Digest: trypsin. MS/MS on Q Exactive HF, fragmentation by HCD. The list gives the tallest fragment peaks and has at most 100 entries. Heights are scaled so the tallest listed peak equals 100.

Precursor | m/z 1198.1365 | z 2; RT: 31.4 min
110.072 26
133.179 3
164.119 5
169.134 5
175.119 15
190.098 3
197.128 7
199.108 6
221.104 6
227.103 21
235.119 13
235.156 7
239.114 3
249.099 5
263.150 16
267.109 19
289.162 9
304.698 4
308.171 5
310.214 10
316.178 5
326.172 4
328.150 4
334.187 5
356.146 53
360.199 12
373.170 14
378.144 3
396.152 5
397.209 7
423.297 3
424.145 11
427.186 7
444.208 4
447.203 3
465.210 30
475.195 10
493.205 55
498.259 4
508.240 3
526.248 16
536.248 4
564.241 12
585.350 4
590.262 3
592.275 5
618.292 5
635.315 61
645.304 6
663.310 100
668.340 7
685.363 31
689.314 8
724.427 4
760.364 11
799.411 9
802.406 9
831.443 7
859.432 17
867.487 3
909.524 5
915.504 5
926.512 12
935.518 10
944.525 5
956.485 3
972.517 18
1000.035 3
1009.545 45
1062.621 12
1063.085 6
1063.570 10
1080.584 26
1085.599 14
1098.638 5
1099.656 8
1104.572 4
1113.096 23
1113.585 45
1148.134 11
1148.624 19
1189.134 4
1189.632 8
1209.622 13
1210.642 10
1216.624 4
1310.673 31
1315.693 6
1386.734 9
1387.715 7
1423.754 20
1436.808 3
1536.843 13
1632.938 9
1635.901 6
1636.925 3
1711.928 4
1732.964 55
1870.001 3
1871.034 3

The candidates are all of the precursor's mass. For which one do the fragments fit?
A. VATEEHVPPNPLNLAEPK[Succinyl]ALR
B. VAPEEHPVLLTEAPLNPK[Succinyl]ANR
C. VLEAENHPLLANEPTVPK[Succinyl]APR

Candidate B, VAPEEHPVLLTEAPLNPK[Succinyl]ANR. The matched b and y ions number 2 for A, 24 for B and 1 for C.

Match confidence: 0.99
Annotated peaks: 110.072 [Imm-H] | 169.134 [internal PV-CO] | 175.119 [y1] | 197.128 [internal PV] | 199.108 [internal PE-CO] | 227.103 [internal PE] | 235.119 [internal HP] | 239.114 [internal EH-CO] | 249.099 [internal EH-H2O] | 267.109 [internal EH] | 289.162 [y2] | 310.214 [internal PVL] | 326.172 [internal PK[Succinyl]] | 334.187 [internal HPV] | 356.146 [internal PEE] | 360.199 [y3] | 378.144 [internal EEH-H2O] | 396.152 [internal EEH] | 397.209 [b4] | 423.297 [internal PVLL] | 427.186 [internal APEE] | 493.205 [internal PEEH] | 498.259 [a5] | 508.240 [b5-H2O] | 526.248 [b5] | 590.262 [internal PEEHP] | 635.315 [a6] | 645.304 [b6-H2O] | 663.310 [b6] | 668.340 [y5-NH3] | 685.363 [y5] | 760.364 [b7] | 799.411 [y6] | 831.443 [a8] | 859.432 [b8] | 926.512 [y16-H2O++] | 935.518 [y16++] | 944.525 [a9] | 972.517 [b9] | 1000.035 [y17++] | 1009.545 [y8] | 1080.584 [y9] | 1085.599 [b10] | 1104.572 [y19-NH3++] | 1189.134 [precursor-H2O++] | 1189.632 [precursor-NH3++] | 1209.622 [y10] | 1310.673 [y11] | 1315.693 [b12] | 1386.734 [b13] | 1423.754 [y12] | 1536.843 [y13] | 1635.901 [y14] | 1732.964 [y15]